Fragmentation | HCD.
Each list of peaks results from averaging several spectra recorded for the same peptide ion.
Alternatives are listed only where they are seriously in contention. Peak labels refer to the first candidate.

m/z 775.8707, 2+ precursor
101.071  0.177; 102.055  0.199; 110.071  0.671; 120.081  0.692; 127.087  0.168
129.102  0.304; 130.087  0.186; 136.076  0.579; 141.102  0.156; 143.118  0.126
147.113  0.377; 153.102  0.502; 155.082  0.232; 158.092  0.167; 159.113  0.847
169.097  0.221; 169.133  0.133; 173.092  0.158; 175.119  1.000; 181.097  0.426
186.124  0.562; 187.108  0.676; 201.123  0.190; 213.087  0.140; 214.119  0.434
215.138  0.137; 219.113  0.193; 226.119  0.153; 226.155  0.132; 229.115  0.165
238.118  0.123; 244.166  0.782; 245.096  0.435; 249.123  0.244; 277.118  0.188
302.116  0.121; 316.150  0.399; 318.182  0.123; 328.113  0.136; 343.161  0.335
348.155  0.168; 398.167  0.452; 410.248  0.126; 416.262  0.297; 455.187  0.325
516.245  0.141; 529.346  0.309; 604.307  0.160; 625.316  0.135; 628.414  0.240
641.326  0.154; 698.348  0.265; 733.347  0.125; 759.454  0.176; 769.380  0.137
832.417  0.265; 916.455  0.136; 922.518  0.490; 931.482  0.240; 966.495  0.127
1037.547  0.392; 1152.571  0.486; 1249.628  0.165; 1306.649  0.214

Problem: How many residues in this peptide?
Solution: 14 residues.

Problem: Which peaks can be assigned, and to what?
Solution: 175.119 [y1 +R], 416.262 [y4 +GLA], 529.346 [y5 +I], 628.414 [y6 +V], 759.454 [y7 +M], 922.518 [y8 +Y], 1037.547 [y9 +D], 1152.571 [y10 +N[Deamidated]], 1249.628 [y11 +P], 625.316 [y11^2], 1306.649 [y12 +G], 245.096 [b2 +PM[Oxidation]], 302.116 [b3 +G], 158.092 [y1-NH3], 181.097 [b2-CH4SO], 238.118 [b3-CH4SO], 328.113 [int. PN[Deamidated]D], 136.076 [Imm-Y]

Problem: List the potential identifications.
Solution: PM[Oxidation]GPN[Deamidated]DYMVIGLAR [confident, 99%]

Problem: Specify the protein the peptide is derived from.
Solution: PTS system mannose-specific EIIAB component (manX, P69797), residues 155 to 168.

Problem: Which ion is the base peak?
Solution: What appears at m/z 175.119 is y1, namely the last residue (R), charge 1+.

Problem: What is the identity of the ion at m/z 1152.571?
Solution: m/z 1152.571 is identified as y10, representing the last 10 residues (NDYMVIGLAR), charge 1+.